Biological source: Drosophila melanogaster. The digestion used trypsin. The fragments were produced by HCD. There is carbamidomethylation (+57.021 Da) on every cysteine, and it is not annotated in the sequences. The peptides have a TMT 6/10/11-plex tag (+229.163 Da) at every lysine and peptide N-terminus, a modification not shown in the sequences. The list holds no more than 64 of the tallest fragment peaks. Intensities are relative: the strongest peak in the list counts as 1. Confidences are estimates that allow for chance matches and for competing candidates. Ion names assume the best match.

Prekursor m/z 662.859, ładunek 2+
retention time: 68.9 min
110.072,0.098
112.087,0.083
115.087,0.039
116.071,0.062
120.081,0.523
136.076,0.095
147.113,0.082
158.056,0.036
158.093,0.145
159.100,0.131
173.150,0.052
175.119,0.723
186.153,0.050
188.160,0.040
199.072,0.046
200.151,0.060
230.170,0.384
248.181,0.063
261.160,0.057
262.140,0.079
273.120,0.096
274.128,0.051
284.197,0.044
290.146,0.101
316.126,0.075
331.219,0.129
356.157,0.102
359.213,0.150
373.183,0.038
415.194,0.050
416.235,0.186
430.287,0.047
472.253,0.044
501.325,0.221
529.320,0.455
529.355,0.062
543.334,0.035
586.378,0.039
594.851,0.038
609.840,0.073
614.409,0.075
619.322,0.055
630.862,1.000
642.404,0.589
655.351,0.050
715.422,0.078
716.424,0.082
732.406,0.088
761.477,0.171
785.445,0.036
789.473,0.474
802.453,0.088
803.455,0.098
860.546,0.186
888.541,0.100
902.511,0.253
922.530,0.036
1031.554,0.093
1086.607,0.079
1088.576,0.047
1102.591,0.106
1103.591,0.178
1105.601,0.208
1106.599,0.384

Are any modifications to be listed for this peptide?
Yes, it is modified: oxidation on M7.

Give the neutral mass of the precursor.
1323.703 Da, which is the difference m/z − 1.00728 multiplied by 2.

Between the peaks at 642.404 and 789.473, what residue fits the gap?
The interval measures 147.069 and matches phenylalanine (F), residue mass 147.068.

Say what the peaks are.
630.862 → prec-CH4SO^2
175.119 → y1
642.404 → b4
120.081 → imm. F
789.473 → b5
529.320 → b3
230.170 → intact tag
902.511 → y8-CH4SO
501.325 → a3
860.546 → a6
416.235 → b2
761.477 → a5
359.213 → b1
158.093 → y1-NH3
331.219 → a1
290.146 → y2
888.541 → b6
273.120 → y2-NH3
732.406 → y6-CH4SO
112.087 → imm. R-NH3
1086.607 → b8-CH4SO
614.409 → a4
261.160 → LF internal
619.322 → y5-CH4SO
472.253 → y4-CH4SO
284.197 → GIL internal
373.183 → y3-CH4SO

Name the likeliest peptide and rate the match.
EGILFVM[Oxidation]DR (99%)

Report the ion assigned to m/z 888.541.
m/z 888.541 is assigned as b6, that is, the first 6 residues (EGILFV), charge 1+.

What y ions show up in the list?
y1 and y2.

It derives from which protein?
Glorund, isoform D (glo, A0ACD4DAT6), residues 176 to 184.

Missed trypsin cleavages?
No missed sites.